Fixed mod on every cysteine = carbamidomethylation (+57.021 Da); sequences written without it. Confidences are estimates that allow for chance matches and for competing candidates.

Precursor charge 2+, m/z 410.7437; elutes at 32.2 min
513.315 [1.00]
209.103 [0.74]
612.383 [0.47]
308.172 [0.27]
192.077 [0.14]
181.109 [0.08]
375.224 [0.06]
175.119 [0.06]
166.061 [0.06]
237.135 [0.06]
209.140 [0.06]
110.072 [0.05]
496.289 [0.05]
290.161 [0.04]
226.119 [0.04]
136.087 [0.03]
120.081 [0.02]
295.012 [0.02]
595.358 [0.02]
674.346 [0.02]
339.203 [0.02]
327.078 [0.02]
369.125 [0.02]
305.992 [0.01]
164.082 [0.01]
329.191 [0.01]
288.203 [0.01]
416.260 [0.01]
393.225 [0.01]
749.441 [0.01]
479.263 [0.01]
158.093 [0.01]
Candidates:
1. AHVPQLR: 99%
Modifications: none | Formula: C36H61N13O9 | Error: +1.6 ppm | Share of listed intensity explained: 89% | Backbone bonds with an ion: 6 of 6 | Precursor neutral mass: 819.473 Da | Stretches of unproven order: none
Ion assignments:
  110.072 immonium H
  158.093 y1-NH3
  175.119 y1
  181.109 a2
  209.103 b2
  209.140 int(HV-CO)
  226.119 int(PQ)
  237.135 int(HV)
  288.203 y2
  290.161 b3-H2O
  308.172 b3
  339.203 int(PQL)
  375.224 y6++
  416.260 y3
  496.289 y4-NH3
  513.315 y4
  595.358 y5-NH3
  612.383 y5
  749.441 y6

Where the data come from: The sample derives from Homo sapiens. Note that fragmentation was by HCD.